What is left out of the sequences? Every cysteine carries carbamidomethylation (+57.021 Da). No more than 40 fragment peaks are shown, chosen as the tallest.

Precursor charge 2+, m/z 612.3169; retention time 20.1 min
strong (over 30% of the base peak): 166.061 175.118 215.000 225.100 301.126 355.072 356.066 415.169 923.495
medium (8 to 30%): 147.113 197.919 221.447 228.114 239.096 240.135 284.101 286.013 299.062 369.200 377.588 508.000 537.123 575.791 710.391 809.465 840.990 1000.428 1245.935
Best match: YHNVLVEGHR
Confidence: 99%
Mods: none | Elemental formula: C54H82N18O15 | Calculated mass: 1222.6207 Da | Mass error: -1.2 ppm | Matched intensity: 41% | Bond coverage: 5 of 9 | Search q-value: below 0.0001 | Neutral mass: 1222.619 Da | Residues the ladder does not order: Y1-H2, L5-E7, G8-H9
Matched peaks:
y1+	175.12
b2+	301.13
y3+	369.20
b3+	415.17
y6+	710.39
y7+	809.47
y8+	923.50

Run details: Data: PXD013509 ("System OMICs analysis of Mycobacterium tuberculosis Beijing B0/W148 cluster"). Material from Mycobacterium tuberculosis was analysed. Recorded for this sample: material: cells; medium: Middlebrook 7H9 with OADC; extract: whole-cell lysate, in-gel trypsin digest. Proteins were cut into peptides with trypsin. Instrument of acquisition: Q Exactive.